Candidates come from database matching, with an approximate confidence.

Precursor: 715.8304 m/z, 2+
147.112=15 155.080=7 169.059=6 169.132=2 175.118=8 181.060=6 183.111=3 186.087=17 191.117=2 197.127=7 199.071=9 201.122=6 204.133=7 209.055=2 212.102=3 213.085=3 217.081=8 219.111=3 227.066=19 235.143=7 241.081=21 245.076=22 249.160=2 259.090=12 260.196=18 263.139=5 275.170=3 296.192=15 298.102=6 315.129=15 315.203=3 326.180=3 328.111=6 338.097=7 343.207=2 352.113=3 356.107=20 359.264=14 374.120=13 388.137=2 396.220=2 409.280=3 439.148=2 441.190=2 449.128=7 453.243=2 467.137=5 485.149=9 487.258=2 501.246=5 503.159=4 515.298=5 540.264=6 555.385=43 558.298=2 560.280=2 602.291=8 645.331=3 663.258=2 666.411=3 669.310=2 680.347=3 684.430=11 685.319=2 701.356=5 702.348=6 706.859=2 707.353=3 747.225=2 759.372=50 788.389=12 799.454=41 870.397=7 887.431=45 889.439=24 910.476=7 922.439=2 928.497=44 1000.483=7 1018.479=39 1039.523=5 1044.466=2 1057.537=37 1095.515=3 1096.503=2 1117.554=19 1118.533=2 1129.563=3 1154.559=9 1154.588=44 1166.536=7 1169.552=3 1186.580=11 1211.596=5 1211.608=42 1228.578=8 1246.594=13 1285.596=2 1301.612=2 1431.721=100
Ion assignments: y1 +K = 147.112 | y2 +I = 260.196 | y3 +V = 359.264 | y5 +PV = 555.385 | y6 +E = 684.430 | y7 +D = 799.454 | y8 +E = 928.497 | y9 +E = 1057.537 | y10 +E = 1186.580 | y11 +D = 1301.612 | b2 +ED = 245.076 | b3 +E = 374.120 | b4 +E = 503.159 | b6 +ED = 747.225 | y6-18 = 666.411 | y9-18 = 1039.523 | y10-17 = 1169.552 | b2-18 = 227.066 | b3-18 = 356.107 | b4-18 = 485.149 | a2 = 217.081 | int. EEE = 388.137 | int. PVVI = 409.280
Peptide: EDEEEDEPVVIK - secure
Mods: none; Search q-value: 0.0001; Source protein: Targeting protein for Xklp2 (TPX2, Q9ULW0); Order not shown by the fragments: P8-V9

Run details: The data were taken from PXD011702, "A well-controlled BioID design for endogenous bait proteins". The sample analysed here came from Homo sapiens. Experimental condition: strain: HCT116; material: cells; treatment: doxorubicin and biotin; dose: doxorubicin 1 µM; biotin 50 µM; time: 24 h; medium: McCoy's 5A with dialyzed FBS; extract: streptavidin enrichment of biotinylated proteins. Enzymatic digestion was performed using trypsin. These spectra were measured on Q Exactive. Note that fragments of known charge are reported as if singly charged.